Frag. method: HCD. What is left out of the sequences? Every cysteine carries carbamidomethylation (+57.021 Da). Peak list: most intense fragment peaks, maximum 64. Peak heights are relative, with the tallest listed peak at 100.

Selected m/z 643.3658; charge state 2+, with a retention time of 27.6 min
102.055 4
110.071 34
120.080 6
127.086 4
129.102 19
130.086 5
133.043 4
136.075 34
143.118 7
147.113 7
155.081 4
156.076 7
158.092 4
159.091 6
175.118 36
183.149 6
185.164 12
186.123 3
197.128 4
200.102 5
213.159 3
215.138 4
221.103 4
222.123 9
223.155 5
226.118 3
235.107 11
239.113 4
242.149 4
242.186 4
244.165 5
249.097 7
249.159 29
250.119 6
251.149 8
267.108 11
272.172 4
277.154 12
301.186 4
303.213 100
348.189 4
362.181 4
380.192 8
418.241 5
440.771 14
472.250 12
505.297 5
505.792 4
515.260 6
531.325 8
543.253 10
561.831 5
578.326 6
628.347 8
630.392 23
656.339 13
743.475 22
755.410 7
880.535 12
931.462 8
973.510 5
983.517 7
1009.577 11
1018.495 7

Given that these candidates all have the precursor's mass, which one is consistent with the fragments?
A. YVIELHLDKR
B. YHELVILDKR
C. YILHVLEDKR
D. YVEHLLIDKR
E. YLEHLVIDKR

E
Matched b and y ions by option: 7 for A, 9 for B, 8 for C, 7 for D and 16 for E.

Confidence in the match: firm
What each peak is:
* 102.055 = imm. E
* 110.071 = imm. H
* 136.075 = imm. Y
* 158.092 = y1-NH3
* 175.118 = y1
* 185.164 = int(LV-CO)
* 213.159 = int(LV)
* 223.155 = int(HL-CO)
* 239.113 = int(EH-CO)
* 249.097 = int(EH-H2O)
* 249.159 = a2
* 251.149 = int(HL)
* 267.108 = int(EH)
* 277.154 = b2
* 303.213 = y2
* 362.181 = int(LEH-H2O)
* 380.192 = int(LEH)
* 418.241 = y3
* 440.771 = y7²⁺
* 505.297 = y8²⁺
* 515.260 = a4
* 531.325 = y4
* 543.253 = b4
* 561.831 = y9²⁺
* 628.347 = a5
* 630.392 = y5
* 656.339 = b5
* 743.475 = y6
* 755.410 = b6
* 880.535 = y7
* 983.517 = b8
* 1009.577 = y8